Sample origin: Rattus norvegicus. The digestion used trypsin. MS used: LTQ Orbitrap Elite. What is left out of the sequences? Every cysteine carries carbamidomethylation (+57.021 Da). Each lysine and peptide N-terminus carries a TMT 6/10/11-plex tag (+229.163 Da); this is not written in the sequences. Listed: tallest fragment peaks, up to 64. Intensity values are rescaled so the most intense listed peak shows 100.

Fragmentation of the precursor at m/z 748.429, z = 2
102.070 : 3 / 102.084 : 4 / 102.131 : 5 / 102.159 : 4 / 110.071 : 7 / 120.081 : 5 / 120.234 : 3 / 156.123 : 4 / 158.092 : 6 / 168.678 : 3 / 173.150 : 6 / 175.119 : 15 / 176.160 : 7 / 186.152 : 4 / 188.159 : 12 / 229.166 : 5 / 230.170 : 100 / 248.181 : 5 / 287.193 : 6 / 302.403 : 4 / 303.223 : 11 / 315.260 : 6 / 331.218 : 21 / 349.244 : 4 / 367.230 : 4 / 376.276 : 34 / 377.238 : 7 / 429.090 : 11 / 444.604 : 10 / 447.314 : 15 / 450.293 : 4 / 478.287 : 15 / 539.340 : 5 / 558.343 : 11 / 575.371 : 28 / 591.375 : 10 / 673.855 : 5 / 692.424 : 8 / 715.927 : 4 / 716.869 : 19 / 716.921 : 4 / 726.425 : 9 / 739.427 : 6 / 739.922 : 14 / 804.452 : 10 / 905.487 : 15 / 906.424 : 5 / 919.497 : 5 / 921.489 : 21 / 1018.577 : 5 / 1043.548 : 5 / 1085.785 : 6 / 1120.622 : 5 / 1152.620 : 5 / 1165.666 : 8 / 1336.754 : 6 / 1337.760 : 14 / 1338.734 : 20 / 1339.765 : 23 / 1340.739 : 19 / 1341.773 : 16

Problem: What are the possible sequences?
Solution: {"TFLTNDQAK": "99%"}

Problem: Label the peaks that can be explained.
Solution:
376.276  y1
447.314  y2
575.371  y3
804.452  y5
905.487  y6
1018.577  y7
331.218  b1
478.287  b2
591.375  b3
692.424  b4
921.489  b6
558.343  y3-NH3
303.223  a1
450.293  a2
739.427  precursor-H2O++
739.922  precursor-NH3++
120.081  imm. F
230.170  whole tag

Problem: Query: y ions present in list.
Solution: y1, y2, y3, y5, y6 and y7.